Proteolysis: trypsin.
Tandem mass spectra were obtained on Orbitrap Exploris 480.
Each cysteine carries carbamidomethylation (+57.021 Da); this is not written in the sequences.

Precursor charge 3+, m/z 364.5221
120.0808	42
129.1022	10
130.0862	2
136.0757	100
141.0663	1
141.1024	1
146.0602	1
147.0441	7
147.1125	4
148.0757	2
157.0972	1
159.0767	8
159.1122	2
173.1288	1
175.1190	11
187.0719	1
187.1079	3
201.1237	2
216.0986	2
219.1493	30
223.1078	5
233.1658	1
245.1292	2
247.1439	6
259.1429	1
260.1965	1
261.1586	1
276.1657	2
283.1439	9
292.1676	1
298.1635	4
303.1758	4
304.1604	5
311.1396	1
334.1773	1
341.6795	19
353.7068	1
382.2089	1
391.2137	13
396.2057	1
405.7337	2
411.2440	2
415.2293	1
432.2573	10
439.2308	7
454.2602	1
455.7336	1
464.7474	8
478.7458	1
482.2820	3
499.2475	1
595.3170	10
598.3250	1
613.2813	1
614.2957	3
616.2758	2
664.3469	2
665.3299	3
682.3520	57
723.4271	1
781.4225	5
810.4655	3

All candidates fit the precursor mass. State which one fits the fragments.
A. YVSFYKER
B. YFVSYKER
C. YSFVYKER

Option B. For the b and y ions, the match counts are 6 for A, 11 for B and 6 for C.

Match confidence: very high, 99%
Annotated peaks:
  120.0808 imm F
  136.0757 imm Y
  159.1122 int. VS-CO
  175.1190 y1
  187.1079 int. VS
  219.1493 int. FV-CO
  247.1439 int. FV
  283.1439 a2
  292.1676 int. YK
  298.1635 y4²⁺
  304.1604 y2
  311.1396 b2
  334.1773 int. FVS
  341.6795 y5²⁺
  382.2089 a3
  391.2137 y6²⁺
  415.2293 y3-NH3
  432.2573 y3
  464.7474 y7²⁺
  595.3170 y4
  664.3469 y5-H2O
  665.3299 y5-NH3
  682.3520 y5
  781.4225 y6